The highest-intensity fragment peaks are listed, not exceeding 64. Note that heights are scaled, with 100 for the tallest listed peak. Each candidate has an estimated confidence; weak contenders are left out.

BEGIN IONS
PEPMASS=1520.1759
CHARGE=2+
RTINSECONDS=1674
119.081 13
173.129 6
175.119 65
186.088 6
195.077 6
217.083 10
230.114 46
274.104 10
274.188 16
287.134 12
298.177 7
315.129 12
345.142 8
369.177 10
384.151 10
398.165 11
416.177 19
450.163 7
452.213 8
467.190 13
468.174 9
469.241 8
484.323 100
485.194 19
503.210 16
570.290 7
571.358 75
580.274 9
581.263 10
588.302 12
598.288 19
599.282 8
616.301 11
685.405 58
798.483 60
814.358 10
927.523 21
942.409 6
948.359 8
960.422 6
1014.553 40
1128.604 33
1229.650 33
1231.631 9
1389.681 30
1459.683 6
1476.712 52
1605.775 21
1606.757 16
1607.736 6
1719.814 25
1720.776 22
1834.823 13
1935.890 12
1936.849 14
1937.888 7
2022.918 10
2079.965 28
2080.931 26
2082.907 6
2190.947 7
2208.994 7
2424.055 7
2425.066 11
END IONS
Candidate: TQGESISEQGSTDNESC[Carbamidomethyl]TNSELNSPLVR, 99%
Modifications: carbamidomethylation on C17
Molecular formula: C119H195N37O54S
Precursor error: +0.1 ppm
Intensity explained: 77%
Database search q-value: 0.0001
Source protein: Dual E2 ubiquitin-conjugating enzyme/E3 ubiquitin-protein ligase BIRC6 (BIRC6, Q9NR09)
Neutral mass: 3038.337 Da
Order not fixed by the main ion series: T1-Q2, S7-Q9, P25-L26
Annotation: 175.119 is y1 | 186.088 is internal QG | 217.083 is internal ES | 230.114 is b2 | 274.104 is internal GES | 274.188 is y2 | 287.134 is b3 | 298.177 is internal SPL | 315.129 is internal QGE | 345.142 is internal SEQ | 398.165 is b4-H2O | 416.177 is b4 | 484.323 is y4 | 485.194 is b5-H2O | 503.210 is b5 | 571.358 is y5 | 588.302 is a6 | 598.288 is b6-H2O | 616.301 is b6 | 685.405 is y6 | 798.483 is y7 | 814.358 is b8-H2O | 927.523 is y8 | 942.409 is b9-H2O | 960.422 is b9 | 1014.553 is y9 | 1128.604 is y10 | 1229.650 is y11 | 1389.681 is y12 | 1459.683 is y13-NH3 | 1476.712 is y13 | 1605.775 is y14 | 1719.814 is y15 | 1834.823 is y16 | 1935.890 is y17 | 2022.918 is y18 | 2190.947 is y20-NH3 | 2424.055 is y22 | 2425.066 is y22 13C

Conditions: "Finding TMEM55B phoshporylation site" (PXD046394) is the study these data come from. Organism: Homo sapiens. Sample conditions: strain: U2OS; material: cells; genotype: TMEM55B wild type-GFP expression (adenovirus); extract: GFP pull-down, gel band, chymotrypsin digest. Acquisition: HCD on Orbitrap Fusion Lumos.